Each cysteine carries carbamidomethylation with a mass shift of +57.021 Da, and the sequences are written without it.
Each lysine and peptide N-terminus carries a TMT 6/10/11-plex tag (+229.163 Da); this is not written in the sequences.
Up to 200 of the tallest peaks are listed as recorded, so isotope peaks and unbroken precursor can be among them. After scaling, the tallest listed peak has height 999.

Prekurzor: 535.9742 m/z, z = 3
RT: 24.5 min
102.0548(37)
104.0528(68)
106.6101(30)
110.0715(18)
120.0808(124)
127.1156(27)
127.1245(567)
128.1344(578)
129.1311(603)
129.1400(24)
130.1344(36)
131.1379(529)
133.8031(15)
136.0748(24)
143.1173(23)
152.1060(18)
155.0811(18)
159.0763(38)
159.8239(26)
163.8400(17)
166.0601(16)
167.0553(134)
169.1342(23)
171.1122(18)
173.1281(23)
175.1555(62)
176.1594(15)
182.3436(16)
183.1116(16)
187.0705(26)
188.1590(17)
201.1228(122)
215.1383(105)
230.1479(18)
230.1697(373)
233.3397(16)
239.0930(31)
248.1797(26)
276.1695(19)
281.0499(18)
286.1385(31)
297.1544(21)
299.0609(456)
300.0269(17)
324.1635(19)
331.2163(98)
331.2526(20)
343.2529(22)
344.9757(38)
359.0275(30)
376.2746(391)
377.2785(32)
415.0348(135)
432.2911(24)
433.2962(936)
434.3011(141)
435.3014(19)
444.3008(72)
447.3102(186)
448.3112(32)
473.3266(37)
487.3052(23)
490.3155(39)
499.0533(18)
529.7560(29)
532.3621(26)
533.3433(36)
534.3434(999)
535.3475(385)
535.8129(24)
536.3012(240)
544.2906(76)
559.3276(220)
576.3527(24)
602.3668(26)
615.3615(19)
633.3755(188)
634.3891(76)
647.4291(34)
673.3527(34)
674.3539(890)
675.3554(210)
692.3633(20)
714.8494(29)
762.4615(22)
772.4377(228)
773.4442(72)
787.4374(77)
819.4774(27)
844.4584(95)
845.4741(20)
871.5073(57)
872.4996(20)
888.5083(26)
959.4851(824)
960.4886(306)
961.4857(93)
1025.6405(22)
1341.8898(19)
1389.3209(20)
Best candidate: TLDDLGDITGK
Certainty: 99%
Formula: C64[13C]8H122N14[15N]2O24; Monoisotopic mass: 1604.9027 Da; Error: -1.2 ppm; Backbone bonds with an ion: 10 of 10; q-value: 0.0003
Annotation: 127.1245 (reporter); 128.1344 (reporter); 129.1311 (reporter); 129.1400 (reporter); 130.1344 (reporter); 131.1379 (reporter); 143.1173 (internal LG-CO); 159.0763 (internal TG); 171.1122 (internal LG); 215.1383 (internal IT); 230.1697 (intact tag); 286.1385 (internal DLG); 331.2163 (b1); 376.2746 (y1); 377.2785 (y1 iso1); 433.2962 (y2); 434.3011 (y2 iso1); 435.3014 (y2 iso2); 444.3008 (b2); 534.3434 (y3); 535.3475 (y3 iso1); 559.3276 (b3); 647.4291 (y4); 674.3539 (b4); 675.3554 (b4 iso1); 787.4374 (b5); 819.4774 (y6); 844.4584 (b6); 959.4851 (b7); 960.4886 (b7 iso1); 961.4857 (b7 iso2)

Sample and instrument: The sample was taken from Qipengyuania flava. The study asks how the cold-seep bacterium Erythrobacter flavus 21-3, which lacks the Sox complex, oxidises thiosulfate and makes zero-valent sulfur. TMT proteomics compared cells grown in 2216E medium with or without 40 mM thiosulfate, harvested at 18 h and 36 h, in three biological replicates. Candidate genes were then tested with knockout mutants. The sample: strain: 21-3; genome: CP032228; material: cells; genotype: wild type; medium: 2216E marine broth in artificial seawater. Peptides were produced with trypsin as the protease. The mass spectrometer used was Q Exactive Plus, with HCD as the fragmentation method.